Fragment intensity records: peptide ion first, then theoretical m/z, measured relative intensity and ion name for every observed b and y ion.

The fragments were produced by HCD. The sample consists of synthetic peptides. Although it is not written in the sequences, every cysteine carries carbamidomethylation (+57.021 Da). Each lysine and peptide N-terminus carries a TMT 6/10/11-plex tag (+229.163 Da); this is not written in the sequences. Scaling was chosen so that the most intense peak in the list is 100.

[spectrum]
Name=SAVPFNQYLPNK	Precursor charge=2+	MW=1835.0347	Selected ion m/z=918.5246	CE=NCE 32
{317.202, 9} b1
{376.276, 12} y1
{388.239, 49} b2
{487.308, 92} b3
{490.319, 3} y2
{584.361, 2} b4
{587.371, 100} y3
{675.374, 4} y9^2
{700.456, 19} y4
{724.909, 1} y10^2
{731.429, 5} b5
{845.472, 6} b6
{863.519, 10} y5
{973.530, 10} b7
{991.577, 4} y6
{1105.620, 4} y7
{1136.594, 13} b8
{1249.678, 15} b9
{1252.689, 2} y8
{1349.741, 34} y9
{1448.810, 2} y10
{1460.774, 1} b11
{1519.847, 1} y11

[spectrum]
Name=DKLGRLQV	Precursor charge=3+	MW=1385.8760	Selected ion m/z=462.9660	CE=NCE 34
{118.086, 21} y1
{246.145, 9} y2
{343.221, 6} y6^2
{345.197, 55} b1
{351.731, 27} b2^2
{408.273, 67} b3^2
{436.784, 42} b4^2
{514.834, 15} b5^2
{515.330, 12} y4
{521.850, 100} y7^2
{571.377, 45} b6^2
{572.352, 18} y5
{685.436, 18} y6

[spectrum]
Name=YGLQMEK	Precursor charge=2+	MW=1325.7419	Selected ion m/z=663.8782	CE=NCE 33
{376.276, 100} y1
{393.234, 88} b1
{450.255, 56} b2
{505.318, 40} y2
{563.339, 53} b3
{636.359, 57} y3
{691.398, 53} b4
{764.417, 38} y4
{822.438, 16} b5
{877.501, 13} y5
{934.523, 46} y6
{951.481, 23} b6

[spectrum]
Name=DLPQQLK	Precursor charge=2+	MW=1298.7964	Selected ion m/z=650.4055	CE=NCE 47
{345.197, 100} b1
{376.276, 19} y1
{458.281, 16} b2
{489.360, 8} y2
{555.334, 3} b3
{617.418, 4} y3
{683.393, 4} b4
{745.477, 1} y4
{811.451, 3} b5
{842.530, 5} y5

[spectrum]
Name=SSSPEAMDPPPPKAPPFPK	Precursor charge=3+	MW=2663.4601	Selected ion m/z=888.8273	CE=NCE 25
{317.202, 1} b1
{404.234, 1} b2
{407.755, 3} y5^2
{473.328, 6} y2
{491.266, 5} b3
{670.429, 1} y8^2
{717.362, 2} b5
{717.450, 1} y4
{718.955, 16} y9^2
{767.482, 8} y10^2
{788.399, 3} b6
{814.502, 15} y5
{816.008, 100} y11^2
{873.521, 1} y12^2
{885.540, 3} y6
{919.439, 2} b7
{925.990, 11} b14^2
{1034.466, 66} b8
{1339.850, 2} y8
{1436.903, 3} y9

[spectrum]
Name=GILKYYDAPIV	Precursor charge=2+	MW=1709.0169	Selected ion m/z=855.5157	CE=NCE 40
{231.170, 4} y2
{287.192, 10} b1
{328.223, 5} y3
{400.276, 15} b2
{513.360, 11} b3
{517.344, 10} b5^2
{598.876, 8} b6^2
{655.882, 6} y9^2
{656.389, 100} b7^2
{691.908, 13} b8^2
{740.434, 6} b9^2
{870.618, 6} b4
{1033.681, 2} b5
{1196.744, 1} b6
{1197.672, 2} y8
{1311.771, 8} b7

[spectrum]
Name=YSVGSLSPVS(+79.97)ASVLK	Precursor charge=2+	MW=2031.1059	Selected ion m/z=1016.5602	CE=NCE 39
{376.276, 100} y1
{393.234, 19} b1
{480.266, 22} b2
{489.360, 33} y2
{579.334, 14} b3
{588.428, 7} y3
{636.355, 13} b4
{675.460, 8} y4
{723.387, 22} b5
{746.497, 7} y5
{836.472, 14} b6
{923.504, 21} b7

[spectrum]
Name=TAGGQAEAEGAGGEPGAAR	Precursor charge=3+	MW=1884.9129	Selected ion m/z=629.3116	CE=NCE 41
{175.119, 29} y1
{236.137, 6} y5^2
{246.156, 6} y2
{317.193, 2} y3
{331.218, 8} b1
{374.215, 6} y4
{402.255, 13} b2
{459.276, 20} b3
{471.267, 88} y5
{516.298, 36} b4
{600.310, 4} y6
{644.357, 100} b5
{657.331, 17} y7
{714.353, 52} y8
{715.394, 54} b6
{785.390, 14} y9
{842.411, 44} y10
{844.436, 44} b7
{915.473, 11} b8
{971.454, 11} y11
{1042.491, 10} y12
{1044.516, 3} b9

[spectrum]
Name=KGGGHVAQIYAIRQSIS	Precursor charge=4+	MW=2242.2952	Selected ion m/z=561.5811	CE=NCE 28
{106.050, 7} y1
{110.071, 1} imm. H
{219.134, 3} y2
{299.189, 5} b5^3
{332.211, 12} b6^3
{355.891, 22} b7^3
{398.577, 100} b8^3
{436.271, 40} b9^3
{448.279, 43} b5^2
{469.259, 2} y8^2
{490.626, 8} b10^3
{497.814, 21} b6^2
{514.305, 8} b11^3
{533.332, 49} b7^2
{590.326, 8} y5
{597.361, 55} b8^2
{604.033, 5} b13^3
{646.719, 6} b14^3
{653.903, 19} b9^2
{675.730, 49} b15^3
{703.410, 15} y6
{713.425, 12} b16^3
{735.435, 2} b10^2
{770.954, 2} b11^2
{774.447, 26} y7
{937.510, 34} y8
{1050.594, 10} y9
{1178.653, 4} y10
{1249.690, 1} y11

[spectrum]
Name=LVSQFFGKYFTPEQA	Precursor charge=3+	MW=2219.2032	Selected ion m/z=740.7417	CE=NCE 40
{218.114, 46} y2
{343.254, 84} b1
{347.156, 5} y3
{442.323, 61} b2
{444.209, 45} y4
{529.355, 31} b3
{545.257, 10} y5
{657.413, 83} b4
{683.418, 100} b8^2
{764.950, 64} b9^2
{804.482, 43} b5
{838.484, 45} b10^2
{889.008, 15} b11^2
{951.550, 12} b6
{1008.572, 10} b7